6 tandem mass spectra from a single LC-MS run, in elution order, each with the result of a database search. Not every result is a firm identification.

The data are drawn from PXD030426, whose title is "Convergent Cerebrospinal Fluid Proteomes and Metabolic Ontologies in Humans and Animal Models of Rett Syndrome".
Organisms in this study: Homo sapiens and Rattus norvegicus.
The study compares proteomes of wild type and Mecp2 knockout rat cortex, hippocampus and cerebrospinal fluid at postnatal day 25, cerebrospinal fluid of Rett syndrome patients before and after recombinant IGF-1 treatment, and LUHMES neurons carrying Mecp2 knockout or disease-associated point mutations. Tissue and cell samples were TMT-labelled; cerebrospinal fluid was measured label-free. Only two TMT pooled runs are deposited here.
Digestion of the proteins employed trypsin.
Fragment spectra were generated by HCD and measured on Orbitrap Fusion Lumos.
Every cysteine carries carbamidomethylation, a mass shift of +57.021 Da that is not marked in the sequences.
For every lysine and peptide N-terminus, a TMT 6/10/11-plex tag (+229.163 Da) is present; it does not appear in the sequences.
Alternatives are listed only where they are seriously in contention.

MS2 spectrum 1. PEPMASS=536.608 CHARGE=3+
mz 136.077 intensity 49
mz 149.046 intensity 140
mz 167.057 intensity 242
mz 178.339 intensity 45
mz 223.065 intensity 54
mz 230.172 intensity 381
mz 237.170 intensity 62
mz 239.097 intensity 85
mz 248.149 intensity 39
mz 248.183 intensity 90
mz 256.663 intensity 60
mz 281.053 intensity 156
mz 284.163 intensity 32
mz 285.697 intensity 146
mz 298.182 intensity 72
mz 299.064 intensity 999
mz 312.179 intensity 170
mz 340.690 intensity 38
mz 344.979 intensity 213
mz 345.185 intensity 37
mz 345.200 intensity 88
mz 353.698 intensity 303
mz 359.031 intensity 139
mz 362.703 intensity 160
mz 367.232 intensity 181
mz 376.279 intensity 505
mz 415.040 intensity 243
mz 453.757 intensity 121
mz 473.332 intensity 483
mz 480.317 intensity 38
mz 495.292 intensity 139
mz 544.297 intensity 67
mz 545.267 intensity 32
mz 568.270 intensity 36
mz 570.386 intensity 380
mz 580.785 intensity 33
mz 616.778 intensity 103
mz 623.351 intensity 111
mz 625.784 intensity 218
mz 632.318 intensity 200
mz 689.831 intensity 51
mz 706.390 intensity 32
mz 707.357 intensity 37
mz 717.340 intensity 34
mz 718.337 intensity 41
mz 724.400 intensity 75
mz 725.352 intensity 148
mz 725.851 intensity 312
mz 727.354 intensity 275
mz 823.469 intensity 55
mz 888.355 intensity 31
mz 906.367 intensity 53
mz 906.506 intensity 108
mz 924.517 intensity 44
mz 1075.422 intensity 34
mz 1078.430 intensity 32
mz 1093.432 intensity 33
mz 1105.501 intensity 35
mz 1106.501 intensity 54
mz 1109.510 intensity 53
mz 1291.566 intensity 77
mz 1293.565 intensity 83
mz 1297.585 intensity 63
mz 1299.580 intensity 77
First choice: no confident match

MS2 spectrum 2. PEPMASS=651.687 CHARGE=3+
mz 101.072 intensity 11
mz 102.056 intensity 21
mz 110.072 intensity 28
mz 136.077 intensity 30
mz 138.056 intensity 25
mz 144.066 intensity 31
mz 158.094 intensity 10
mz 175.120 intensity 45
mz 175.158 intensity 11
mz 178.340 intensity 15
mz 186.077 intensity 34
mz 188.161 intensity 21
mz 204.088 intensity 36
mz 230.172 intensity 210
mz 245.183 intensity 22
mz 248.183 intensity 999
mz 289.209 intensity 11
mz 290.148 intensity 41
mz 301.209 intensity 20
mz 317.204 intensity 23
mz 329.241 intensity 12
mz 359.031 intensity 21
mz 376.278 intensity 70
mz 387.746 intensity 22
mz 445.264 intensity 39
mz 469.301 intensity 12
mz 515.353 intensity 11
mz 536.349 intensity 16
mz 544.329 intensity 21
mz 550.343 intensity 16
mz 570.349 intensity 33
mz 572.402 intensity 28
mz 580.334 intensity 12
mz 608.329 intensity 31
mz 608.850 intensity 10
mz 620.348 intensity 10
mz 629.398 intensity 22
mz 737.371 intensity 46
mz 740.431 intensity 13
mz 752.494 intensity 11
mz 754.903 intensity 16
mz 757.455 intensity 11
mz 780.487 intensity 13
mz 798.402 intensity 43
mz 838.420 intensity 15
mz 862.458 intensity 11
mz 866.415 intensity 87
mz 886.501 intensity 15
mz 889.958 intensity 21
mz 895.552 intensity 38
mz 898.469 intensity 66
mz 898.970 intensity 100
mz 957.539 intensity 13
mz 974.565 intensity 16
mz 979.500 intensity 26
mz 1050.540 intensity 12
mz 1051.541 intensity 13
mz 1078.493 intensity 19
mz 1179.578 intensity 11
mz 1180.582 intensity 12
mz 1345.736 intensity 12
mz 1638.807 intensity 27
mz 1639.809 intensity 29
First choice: SQYEQ(deam)LAEQNRK
Estimated confidence: very strong
Assigned peaks: y1 = 376.278, y4^2+ = 387.746, y6 = 974.565, y7^2+ = 544.329, y8^2+ = 608.850, y9 = 1345.736, y10^2+ = 754.903, b1 = 317.204, b2 = 445.264, b3 = 608.329, b4 = 737.371, b5 = 866.415, b6 = 979.500, b7 = 1050.540, b8 = 1179.578, y2-17 = 515.353, y3-17 = 629.398, y4-17 = 757.455, y5-17 = 886.501, y6-17 = 957.539, a1 = 289.209, a3 = 580.334, a5 = 838.420, imm(Q) = 101.072, imm(E) = 102.056, imm(Y) = 136.077, whole tag = 230.172, b7 iso1 = 1051.541, b8 iso1 = 1180.582

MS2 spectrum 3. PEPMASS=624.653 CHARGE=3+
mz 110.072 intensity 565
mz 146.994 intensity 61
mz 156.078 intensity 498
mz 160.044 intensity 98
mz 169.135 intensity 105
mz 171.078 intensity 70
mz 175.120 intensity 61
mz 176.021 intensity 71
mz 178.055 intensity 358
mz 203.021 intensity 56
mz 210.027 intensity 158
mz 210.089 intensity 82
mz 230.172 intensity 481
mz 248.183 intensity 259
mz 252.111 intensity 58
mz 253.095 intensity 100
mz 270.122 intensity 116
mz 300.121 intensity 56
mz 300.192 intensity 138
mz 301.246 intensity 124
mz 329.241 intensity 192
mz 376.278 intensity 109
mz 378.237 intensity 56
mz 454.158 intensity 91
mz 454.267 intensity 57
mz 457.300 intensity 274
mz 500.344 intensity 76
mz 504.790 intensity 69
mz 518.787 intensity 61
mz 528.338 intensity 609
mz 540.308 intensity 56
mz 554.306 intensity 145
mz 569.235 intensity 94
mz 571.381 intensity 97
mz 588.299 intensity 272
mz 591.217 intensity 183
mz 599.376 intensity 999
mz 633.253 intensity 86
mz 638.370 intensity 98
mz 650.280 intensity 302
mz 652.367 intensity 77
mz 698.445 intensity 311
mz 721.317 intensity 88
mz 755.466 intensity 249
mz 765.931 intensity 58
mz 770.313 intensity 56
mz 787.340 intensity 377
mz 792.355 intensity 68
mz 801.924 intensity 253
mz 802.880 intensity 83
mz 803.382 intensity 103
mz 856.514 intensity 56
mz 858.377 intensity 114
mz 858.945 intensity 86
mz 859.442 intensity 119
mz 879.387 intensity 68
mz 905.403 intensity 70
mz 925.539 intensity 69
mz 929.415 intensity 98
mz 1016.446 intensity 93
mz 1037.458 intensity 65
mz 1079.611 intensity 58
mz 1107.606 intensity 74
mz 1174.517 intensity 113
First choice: VQAAVGTSAAPVPSDNH plus a sodium ion in place of a proton (+21.982 Da), site not determined
Estimated confidence: strong
Assigned peaks: y1 = 156.078, y2 = 270.122, y5 = 591.217, y7 = 787.340, y8 = 858.377, y9 = 929.415, y10 = 1016.446, y12 = 1174.517, b1 = 329.241, b2 = 457.300, b3 = 528.338, b4 = 599.376, b5 = 698.445, b6 = 755.466, b7 = 856.514, y2-18 = 252.111, y2-17 = 253.095, y7-17 = 770.313, b8-18 = 925.539, a1 = 301.246, a3 = 500.344, a4 = 571.381, imm(H) = 110.072, whole tag = 230.172

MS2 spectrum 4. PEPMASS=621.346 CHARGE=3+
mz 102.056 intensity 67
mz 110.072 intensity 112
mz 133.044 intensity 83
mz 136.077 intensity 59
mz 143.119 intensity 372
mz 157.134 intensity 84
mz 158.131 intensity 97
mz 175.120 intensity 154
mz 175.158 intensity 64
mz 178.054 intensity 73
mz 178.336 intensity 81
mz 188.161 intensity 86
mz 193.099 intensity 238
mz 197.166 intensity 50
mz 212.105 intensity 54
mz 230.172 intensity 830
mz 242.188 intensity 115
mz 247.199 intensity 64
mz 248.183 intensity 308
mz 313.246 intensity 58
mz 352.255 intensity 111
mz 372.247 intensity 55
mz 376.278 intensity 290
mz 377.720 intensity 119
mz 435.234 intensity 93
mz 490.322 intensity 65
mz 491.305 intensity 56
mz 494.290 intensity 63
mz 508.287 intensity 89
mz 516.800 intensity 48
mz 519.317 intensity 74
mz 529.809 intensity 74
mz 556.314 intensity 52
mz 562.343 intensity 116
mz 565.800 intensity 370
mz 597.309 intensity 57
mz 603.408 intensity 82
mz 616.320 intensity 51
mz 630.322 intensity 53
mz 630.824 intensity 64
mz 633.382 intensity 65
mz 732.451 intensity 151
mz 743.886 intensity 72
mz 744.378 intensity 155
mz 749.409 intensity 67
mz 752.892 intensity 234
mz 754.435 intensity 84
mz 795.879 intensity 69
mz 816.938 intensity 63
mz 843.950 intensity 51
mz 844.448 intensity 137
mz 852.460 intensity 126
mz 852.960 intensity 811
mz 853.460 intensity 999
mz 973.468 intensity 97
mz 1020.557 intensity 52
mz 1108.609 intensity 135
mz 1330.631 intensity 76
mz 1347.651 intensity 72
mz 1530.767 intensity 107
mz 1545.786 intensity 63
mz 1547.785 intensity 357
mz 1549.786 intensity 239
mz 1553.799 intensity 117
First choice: NKYEDEINK plus a sodium ion in place of a proton (+21.982 Da), site not determined
Estimated confidence: weak
Assigned peaks: y1 = 376.278, y2 = 490.322, y3 = 603.408, y4 = 754.435, y4^2+ = 377.720, y5^2+ = 435.234, b5 = 1108.609, b6^2+ = 630.322, b8^2+ = 743.886, imm(E) = 102.056, imm(Y) = 136.077, whole tag = 230.172, b6^2+ iso1 = 630.824

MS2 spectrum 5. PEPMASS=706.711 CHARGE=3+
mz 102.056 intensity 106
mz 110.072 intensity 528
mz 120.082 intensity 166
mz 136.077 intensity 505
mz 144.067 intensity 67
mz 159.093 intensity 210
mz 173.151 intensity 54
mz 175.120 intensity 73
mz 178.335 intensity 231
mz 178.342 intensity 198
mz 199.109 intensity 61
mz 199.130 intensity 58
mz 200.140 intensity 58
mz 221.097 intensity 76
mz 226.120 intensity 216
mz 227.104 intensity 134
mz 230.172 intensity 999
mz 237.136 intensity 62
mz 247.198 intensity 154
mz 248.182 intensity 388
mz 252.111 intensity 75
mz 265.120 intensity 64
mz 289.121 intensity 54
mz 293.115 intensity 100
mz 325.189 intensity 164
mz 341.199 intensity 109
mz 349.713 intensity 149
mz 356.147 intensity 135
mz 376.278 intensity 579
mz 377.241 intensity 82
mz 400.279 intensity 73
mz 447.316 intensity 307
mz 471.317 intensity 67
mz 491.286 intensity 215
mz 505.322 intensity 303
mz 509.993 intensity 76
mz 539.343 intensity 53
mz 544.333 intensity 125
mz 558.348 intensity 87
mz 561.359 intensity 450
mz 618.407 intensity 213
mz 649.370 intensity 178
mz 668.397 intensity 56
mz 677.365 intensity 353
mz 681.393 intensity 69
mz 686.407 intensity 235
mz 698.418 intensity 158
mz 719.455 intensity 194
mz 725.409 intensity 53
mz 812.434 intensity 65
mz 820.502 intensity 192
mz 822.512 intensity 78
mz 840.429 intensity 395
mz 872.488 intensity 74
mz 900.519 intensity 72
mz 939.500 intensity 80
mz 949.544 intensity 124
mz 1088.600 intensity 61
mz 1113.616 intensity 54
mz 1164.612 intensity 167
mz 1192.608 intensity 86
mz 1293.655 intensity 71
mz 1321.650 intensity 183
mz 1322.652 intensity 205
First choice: FNWYVD(-h2o)GVEVHNAK
Estimated confidence: moderate
Alternatives: FNWYVDGVE(-h2o)VHNAK (very weak)
Assigned peaks, taking the likeliest candidate: y1 = 376.278, y2 = 447.316, y3 = 561.359, y4 = 698.418, y4^2+ = 349.713, b1 = 377.241, b2 = 491.286, b3 = 677.365, b4 = 840.429, b5 = 939.500, b8 = 1192.608, b9 = 1321.650, y3-17 = 544.333, y4-17 = 681.393, y4-17^2+ = 341.199, a3 = 649.370, a4 = 812.434, a8 = 1164.612, a9 = 1293.655, int VH = 237.136, int HN = 252.111, imm(E) = 102.056, imm(H) = 110.072, imm(F) = 120.082, imm(Y) = 136.077, imm(W) = 159.093, whole tag = 230.172, b9 iso1 = 1322.652

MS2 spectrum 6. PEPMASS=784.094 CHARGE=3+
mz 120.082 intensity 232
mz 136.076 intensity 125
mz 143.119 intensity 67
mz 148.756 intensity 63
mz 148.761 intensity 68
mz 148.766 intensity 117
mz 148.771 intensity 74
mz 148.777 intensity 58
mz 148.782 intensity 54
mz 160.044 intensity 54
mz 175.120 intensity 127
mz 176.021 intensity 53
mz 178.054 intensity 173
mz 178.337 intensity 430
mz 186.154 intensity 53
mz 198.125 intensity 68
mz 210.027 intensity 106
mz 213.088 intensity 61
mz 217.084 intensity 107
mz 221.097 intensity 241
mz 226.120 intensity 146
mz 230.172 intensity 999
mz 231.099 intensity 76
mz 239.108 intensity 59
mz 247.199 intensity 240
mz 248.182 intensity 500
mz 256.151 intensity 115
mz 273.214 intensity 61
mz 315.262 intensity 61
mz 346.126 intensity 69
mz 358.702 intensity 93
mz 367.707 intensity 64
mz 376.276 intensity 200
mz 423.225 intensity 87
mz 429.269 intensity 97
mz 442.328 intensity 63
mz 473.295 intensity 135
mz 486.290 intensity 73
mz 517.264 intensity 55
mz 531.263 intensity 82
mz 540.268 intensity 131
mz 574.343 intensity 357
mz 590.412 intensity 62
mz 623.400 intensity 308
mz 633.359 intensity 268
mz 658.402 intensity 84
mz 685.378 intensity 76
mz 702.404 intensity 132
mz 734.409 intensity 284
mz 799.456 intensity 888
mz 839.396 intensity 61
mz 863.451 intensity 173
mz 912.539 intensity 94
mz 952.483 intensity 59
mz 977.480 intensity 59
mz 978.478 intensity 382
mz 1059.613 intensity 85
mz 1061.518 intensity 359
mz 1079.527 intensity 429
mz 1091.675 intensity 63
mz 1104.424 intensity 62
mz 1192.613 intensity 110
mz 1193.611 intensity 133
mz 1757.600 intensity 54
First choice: AQGFTEDTIVFLPQTD(-h2o)K
Estimated confidence: strong
Assigned peaks: y1 = 376.276, y2 = 473.295, y3 = 574.343, y4 = 702.404, y5 = 799.456, y6 = 912.539, y7 = 1059.613, b2 = 429.269, b3 = 486.290, b4 = 633.359, b5 = 734.409, b6 = 863.451, b7 = 978.478, b8 = 1079.527, b9 = 1192.613, y4-17 = 685.378, b8-18 = 1061.518, a1 = 273.214, int PQ-28 = 198.125, int TE-18 = 213.088, int DT = 217.084, int PQ = 226.120, int TE = 231.099, int TED = 346.126, imm(F) = 120.082, whole tag = 230.172, b9 iso1 = 1193.611